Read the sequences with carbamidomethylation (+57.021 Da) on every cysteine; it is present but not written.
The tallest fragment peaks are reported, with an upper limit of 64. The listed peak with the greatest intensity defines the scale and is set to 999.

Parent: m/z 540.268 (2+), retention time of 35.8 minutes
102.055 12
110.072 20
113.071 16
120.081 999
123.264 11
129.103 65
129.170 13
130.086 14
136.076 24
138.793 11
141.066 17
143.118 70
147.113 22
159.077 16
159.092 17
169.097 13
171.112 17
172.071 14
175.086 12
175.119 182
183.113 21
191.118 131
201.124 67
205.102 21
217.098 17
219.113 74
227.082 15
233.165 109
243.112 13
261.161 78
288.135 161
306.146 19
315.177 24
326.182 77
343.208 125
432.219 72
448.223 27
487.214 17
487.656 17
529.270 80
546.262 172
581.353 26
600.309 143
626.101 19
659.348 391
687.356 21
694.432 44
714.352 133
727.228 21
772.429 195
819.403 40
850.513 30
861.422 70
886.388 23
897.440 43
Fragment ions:
mz,ion
175.119,y(1) +R
343.208,y(3) +PA
529.270,y(5) +GE
600.309,y(6) +A
714.352,y(7) +N
861.422,y(8) +F
219.113,b(2) +FA
326.182,y(3)-NH3
191.118,a(2)
169.097,int PA
102.055,imm(E)
120.081,imm(F)
Proposed sequence: FAFNAGEPAR
Certainty: confident
Alternative assignments: none in contention
Monoisotopic mass: 1078.5196 Da | Matched intensity: 50% | Bond coverage: 6 of 9 | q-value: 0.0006 | Protein: Uncharacterized protein (TPE_1821, S5ZVH6) | Location: 166-175 | Observed mass: 1078.521 Da
Likely co-fragmented peptide: GTFIINGAER (2+, m/z 539.29): b(2) 159.077, b(3) 306.146, y(4) 432.219, y(5) 546.262, y(6) 659.348, y(7) 772.429

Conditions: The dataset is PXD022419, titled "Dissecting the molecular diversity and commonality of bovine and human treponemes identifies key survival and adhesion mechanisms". Recorded for this sample: organism: Treponema pedis; material: cell pellet. Cleavage enzyme: trypsin. Spectrometer: Q Exactive.